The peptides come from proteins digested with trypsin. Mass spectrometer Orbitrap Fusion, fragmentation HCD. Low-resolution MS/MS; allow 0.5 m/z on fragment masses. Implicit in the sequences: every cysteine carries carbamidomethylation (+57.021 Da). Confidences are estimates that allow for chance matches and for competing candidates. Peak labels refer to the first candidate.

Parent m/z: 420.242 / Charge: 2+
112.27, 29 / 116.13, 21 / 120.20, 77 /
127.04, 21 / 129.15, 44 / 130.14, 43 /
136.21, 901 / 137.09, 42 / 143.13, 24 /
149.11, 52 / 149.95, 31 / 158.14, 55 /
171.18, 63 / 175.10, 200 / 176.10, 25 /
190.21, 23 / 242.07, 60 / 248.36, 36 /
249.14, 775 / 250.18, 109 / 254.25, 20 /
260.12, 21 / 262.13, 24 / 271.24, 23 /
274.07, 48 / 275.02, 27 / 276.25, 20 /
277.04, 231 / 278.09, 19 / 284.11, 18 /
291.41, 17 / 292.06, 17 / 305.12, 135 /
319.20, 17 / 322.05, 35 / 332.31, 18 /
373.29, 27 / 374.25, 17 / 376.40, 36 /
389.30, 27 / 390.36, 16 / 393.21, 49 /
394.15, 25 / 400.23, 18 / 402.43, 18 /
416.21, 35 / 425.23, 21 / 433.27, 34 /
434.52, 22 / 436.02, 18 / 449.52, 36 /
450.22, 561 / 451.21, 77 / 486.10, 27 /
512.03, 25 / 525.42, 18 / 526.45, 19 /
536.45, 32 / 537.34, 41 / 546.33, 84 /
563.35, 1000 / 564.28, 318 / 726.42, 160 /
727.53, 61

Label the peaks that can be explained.
y1 +R 175.10 | y3 +AF 393.21 | y4 +G 450.22 | y5 +L 563.35 | y6 +Y 726.42 | b2 +LY 277.04 | y1-NH3 158.14 | y2-NH3 305.12 | y4-NH3 433.27 | y5-NH3 546.33 | a2 249.14 | immonium F 120.20 | immonium Y 136.21 | y4 iso1 451.21 | y5 iso1 564.28 | y6 iso1 727.53

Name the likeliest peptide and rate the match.
LYLGAFR (99%)

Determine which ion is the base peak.
At m/z 563.35: y5, corresponding to the last 5 residues (LGAFR), charge 1+.

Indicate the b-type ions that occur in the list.
b2.